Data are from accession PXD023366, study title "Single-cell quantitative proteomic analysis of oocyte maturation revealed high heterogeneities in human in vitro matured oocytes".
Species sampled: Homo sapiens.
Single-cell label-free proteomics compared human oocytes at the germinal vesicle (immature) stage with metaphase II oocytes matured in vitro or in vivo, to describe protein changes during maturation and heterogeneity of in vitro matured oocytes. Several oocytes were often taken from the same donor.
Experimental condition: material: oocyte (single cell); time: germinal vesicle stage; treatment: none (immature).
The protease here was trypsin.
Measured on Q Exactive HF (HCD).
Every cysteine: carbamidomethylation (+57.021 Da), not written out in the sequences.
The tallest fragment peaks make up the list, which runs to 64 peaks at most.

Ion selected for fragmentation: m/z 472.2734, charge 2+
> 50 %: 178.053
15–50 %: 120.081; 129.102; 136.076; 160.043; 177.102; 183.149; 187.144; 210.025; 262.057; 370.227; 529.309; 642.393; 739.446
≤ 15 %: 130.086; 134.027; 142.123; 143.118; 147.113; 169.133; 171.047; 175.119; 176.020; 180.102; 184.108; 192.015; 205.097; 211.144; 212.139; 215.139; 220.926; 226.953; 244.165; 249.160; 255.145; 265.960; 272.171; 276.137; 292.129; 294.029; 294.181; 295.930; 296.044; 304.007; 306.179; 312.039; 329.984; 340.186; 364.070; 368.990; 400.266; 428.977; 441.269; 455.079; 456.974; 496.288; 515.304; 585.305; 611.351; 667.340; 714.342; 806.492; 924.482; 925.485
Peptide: FGKPELPR (good)
Molecular formula: C44H70N12O11
Monoisotopic mass: 942.5287 Da
Share of listed intensity explained: 26%
Backbone bonds with an ion: 4 of 7
Protein match: Cyclin-G-associated kinase (GAK, O14976)
Precursor neutral mass: 942.532 Da
Order not fixed by the main ion series: F1-G2, P4-L6
Annotation: {"120.081": "Imm-F", "175.119": "y1", "177.102": "a2", "205.097": "b2", "255.145": "y2-NH3", "272.171": "y2", "306.179": "y5++", "340.186": "int. PEL", "370.227": "y6++", "496.288": "y4-H2O", "611.351": "y5", "739.446": "y6"}